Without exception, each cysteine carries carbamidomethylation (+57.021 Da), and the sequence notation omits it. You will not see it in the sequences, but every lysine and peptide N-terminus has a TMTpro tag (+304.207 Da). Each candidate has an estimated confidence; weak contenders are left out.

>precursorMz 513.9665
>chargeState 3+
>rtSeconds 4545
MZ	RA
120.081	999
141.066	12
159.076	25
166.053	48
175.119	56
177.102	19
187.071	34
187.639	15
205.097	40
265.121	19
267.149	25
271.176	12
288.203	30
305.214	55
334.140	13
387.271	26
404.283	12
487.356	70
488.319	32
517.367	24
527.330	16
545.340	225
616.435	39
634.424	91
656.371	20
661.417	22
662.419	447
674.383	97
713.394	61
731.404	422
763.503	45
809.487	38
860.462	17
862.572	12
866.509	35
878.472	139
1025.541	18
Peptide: PLFFGEGTVLR
Certainty: almost certain, 99%
Not ruled out: nothing close
Elemental formula: C67[13C]7H115N15[15N]2O18
Monoisotopic mass: 1538.8782 Da
Intensity explained: 92%
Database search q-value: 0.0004
Organism: Mus musculus
Measured neutral mass: 1538.878 Da
Stretches of unproven order: P1-L2
Assignments:
120.081 imm F
141.066 int. GT-H2O
159.076 int. GT
175.119 y1
177.102 int. FG-CO
187.071 int. GE
205.097 int. FG
271.176 y2-NH3
288.203 y2
305.214 tag ion
334.140 int. FGE
387.271 y3
487.356 a2
488.319 y4
527.330 y5-H2O
545.340 y5
634.424 a3
656.371 y6-H2O
662.419 b3
674.383 y6
713.394 y7-H2O
731.404 y7
809.487 b4
860.462 y8-H2O
866.509 b5
878.472 y8
1025.541 y9

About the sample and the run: Derived from Mus musculus. Conditions of this sample: extract: streptavidin-enriched biotinylated proteins; fraction: fraction 10. enzyme=trypsin. How were the ions fragmented? By HCD.